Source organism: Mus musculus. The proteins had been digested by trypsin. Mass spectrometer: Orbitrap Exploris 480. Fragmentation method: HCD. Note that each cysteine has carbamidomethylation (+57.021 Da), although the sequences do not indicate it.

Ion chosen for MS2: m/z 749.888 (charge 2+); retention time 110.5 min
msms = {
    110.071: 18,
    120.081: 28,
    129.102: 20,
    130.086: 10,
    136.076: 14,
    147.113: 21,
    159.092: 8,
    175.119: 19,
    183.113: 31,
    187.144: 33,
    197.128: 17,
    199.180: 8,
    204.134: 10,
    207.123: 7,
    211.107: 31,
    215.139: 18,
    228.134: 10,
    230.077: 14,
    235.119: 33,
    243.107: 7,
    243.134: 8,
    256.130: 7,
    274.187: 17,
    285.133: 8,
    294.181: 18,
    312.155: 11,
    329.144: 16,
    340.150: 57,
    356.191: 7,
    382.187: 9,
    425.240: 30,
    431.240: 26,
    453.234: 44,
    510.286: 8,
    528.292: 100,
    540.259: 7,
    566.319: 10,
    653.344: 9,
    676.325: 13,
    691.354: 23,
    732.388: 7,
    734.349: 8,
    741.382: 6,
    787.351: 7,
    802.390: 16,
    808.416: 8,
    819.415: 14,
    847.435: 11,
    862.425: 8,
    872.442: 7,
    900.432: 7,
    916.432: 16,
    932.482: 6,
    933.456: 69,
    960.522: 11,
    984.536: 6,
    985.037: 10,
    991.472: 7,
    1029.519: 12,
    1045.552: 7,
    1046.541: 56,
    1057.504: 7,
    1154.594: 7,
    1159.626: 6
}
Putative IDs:
1) [Gln->pyro-Glu]-QVEILNQYPHFK, probability 0.99
Formula: C71H103N17O19
Monoisotopic mass: 1497.7616 Da
Cleavages seen: 10 of 11
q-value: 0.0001
From protein: Epoxide hydrolase 1 (Ephx1, Q9D379)
Taxon: Mus musculus
Neutral mass: 1497.761 Da
Residues the ladder does not order: Q1-V2
Ions assigned:
110.07  Imm-H
120.08  Imm-F
129.10  y1-H2O
130.09  y1-NH3
136.08  Imm-Y
147.11  y1
183.11  a2
207.12  internal PH-CO
211.11  b2
215.14  internal EI-CO
228.13  internal LN
235.12  internal PH
243.11  internal NQ
243.13  internal EI
285.13  internal HF
294.18  y2
312.16  a3
340.15  b3
356.19  internal LNQ
382.19  internal PHF
425.24  a4
431.24  y3
453.23  b4
510.29  y4-H2O
528.29  y4
566.32  b5
691.35  y5
802.39  y6-NH3
808.42  b7
819.42  y6
916.43  y7-NH3
933.46  y7
1029.52  y8-NH3
1046.54  y8
1159.63  y9
Looks chimeric with: NDVITVQTPAFAESVTEGDVR, charge 3, m/z 750.04; its peaks: y1 175.12, b2 230.08, y2 274.19, b3 329.14, y6 676.33, y8 862.43, y9 991.47